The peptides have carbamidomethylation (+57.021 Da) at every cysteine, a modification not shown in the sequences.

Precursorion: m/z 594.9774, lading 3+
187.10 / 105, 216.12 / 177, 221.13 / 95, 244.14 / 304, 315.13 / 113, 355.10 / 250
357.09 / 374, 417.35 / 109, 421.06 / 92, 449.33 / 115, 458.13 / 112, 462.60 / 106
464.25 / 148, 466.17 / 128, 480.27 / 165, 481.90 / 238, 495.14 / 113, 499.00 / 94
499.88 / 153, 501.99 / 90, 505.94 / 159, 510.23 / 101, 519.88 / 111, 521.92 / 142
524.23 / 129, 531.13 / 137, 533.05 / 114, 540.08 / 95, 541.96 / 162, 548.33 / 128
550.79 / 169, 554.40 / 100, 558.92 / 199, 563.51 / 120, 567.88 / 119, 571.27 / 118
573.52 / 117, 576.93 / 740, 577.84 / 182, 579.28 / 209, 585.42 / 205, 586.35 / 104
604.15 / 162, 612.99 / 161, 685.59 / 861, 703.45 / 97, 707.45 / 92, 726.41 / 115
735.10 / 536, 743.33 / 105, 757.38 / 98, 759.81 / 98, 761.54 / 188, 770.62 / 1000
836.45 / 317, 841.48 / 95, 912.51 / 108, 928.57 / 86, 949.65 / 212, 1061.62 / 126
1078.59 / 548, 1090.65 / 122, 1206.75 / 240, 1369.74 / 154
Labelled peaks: 770.62: y12(2+) | 685.59: y10(2+) | 1078.59: y8 | 735.10: y11(2+) | 836.45: y6 | 244.14: b2 | 1206.75: y9 | 949.65: y7 | 579.28: y4 | 216.12: a2 | 604.15: y9(2+) | 1369.74: y10 | 315.13: b3 | 540.08: y8(2+) | 707.45: y5
Putative IDs:
1. GWAVYQEIEQYLRK - 99%
Modifications: none
Formula: C83H123N21O23
Theoretical neutral mass: 1781.9101 Da
Explained intensity: 41%
Bond coverage: 9 of 13

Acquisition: Sample conditions: run type: fraction series; organism: Candidatus Nanohaloarchaeum antarcticus with Halorubrum lacusprofundi (enrichment co-culture); material: cells (whole cell protein extract); extract: SDS-PAGE gel slice, in-gel trypsin digest; fraction: gel slice 52-95 kDa. Protease used: trypsin. Data were collected on Orbitrap Fusion Lumos. MS2 resolution: low (0.5 m/z tolerance).